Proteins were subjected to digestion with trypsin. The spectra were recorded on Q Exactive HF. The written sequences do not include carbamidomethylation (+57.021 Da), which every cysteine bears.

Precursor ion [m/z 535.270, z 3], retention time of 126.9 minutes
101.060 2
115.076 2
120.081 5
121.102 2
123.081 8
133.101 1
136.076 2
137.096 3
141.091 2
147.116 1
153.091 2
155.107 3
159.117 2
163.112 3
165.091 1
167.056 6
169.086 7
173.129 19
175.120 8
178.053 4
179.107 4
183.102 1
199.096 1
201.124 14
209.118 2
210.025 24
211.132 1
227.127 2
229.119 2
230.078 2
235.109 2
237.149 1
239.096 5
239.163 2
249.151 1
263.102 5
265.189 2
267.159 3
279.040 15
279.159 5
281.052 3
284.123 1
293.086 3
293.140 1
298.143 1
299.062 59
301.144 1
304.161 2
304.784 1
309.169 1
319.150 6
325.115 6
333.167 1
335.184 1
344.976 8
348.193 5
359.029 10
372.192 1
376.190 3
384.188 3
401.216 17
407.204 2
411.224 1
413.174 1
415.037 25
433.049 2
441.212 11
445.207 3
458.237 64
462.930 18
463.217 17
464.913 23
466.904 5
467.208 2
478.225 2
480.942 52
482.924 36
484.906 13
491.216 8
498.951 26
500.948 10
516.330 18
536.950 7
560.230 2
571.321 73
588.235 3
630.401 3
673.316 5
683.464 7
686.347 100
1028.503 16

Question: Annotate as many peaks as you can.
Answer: 120.08: imm(F), 173.13: a2, 175.12: y1, 201.12: b2, 229.12: internal DI, 230.08: internal DN, 235.11: internal FD-CO, 263.10: internal FD, 284.12: internal GPE, 304.16: y2, 348.19: b3, 376.19: internal IFD, 384.19: y3-NH3, 401.22: y3, 441.21: y4-NH3, 445.21: b4-H2O, 458.24: y4, 463.22: b4, 491.22: internal FDID, 571.32: y5, 673.32: b6-H2O, 686.35: y6, 1028.50: y9

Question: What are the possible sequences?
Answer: {"SIFDIDNIDIGPER": "99%"}

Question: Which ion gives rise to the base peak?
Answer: At m/z 686.347: y6, corresponding to the last 6 residues (DIGPER), charge 1+.

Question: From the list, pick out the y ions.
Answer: y1, y2, y3, y4, y5, y6 and y9.

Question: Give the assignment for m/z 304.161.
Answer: Assignment for m/z 304.161: y2, i.e. the last 2 residues (ER), charge 1+.

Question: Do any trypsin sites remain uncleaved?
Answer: There are none.